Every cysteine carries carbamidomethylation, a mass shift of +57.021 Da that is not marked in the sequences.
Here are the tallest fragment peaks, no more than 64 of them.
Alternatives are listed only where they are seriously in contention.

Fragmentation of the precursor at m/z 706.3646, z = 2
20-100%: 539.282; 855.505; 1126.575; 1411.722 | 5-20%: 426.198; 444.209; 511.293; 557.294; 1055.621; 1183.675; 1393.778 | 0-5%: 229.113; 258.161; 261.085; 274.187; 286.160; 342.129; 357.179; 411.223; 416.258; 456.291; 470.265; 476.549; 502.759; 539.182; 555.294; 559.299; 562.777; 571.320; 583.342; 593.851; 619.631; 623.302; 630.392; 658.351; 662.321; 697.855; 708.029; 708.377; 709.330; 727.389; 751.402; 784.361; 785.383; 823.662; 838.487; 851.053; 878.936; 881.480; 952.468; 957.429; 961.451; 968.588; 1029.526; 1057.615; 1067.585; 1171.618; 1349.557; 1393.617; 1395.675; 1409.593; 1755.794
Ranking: unassigned

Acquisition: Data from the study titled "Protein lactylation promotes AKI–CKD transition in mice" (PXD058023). Sample organism: Mus musculus. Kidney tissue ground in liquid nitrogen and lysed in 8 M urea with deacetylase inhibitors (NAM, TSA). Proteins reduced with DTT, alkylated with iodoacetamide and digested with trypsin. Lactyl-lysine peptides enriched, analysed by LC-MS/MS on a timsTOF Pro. Recorded for this sample: material: kidney. The digestion used trypsin. Mass spectrometer used: timsTOF Pro. The software merged each recognised isotope cluster into one peak at charge 1.